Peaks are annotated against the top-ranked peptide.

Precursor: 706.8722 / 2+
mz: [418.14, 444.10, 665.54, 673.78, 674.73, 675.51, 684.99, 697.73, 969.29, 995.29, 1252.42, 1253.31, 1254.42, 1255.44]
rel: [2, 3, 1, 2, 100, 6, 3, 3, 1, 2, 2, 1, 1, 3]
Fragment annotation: y4 (444.10) | y9 (995.29) | b1 (418.14) | b6 (969.29) | parent-H2O 2+ (697.73)
Proposed sequence: [TMTpro]-ISSM[Oxidation]TETAPR
Certainty: probable, 90%
Mods: a TMTpro tag on the N-terminus and oxidation on M4
Monoisotopic mass: 1411.7302 Da
Mass error: -0.2 ppm
Cleavages seen: 2 of 9
From protein: Isoform 4 of Host cell factor 1 (HCFC1, P51610-4)
Protein's organism: Homo sapiens
Stretches of unproven order: S2-E6, T7-R10

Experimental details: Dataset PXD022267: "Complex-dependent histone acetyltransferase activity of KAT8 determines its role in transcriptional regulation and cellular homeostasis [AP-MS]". organism=Homo sapiens. The study examines how the acetyltransferase KAT8 acts within the NSL and MSL complexes in human cells. For this interactome part, FLAG-tagged NSL complex members (KANSL2, KANSL3, KAT8) were immunoprecipitated from THP-1 cells and compared with parental THP-1 cells, four replicates each, multiplexed with TMTpro. The sample: strain: THP-1; material: cells, anti-FLAG immunoprecipitate; treatment: anti-FLAG pull-down; mixed bait: parental, FLAG-KANSL2, FLAG-KANSL3, FLAG-KAT8. The proteins underwent trypsin digestion. Spectra were acquired by CID fragmentation; the instrument was Orbitrap Fusion Lumos. Expect fragment mass errors of up to 0.5 m/z.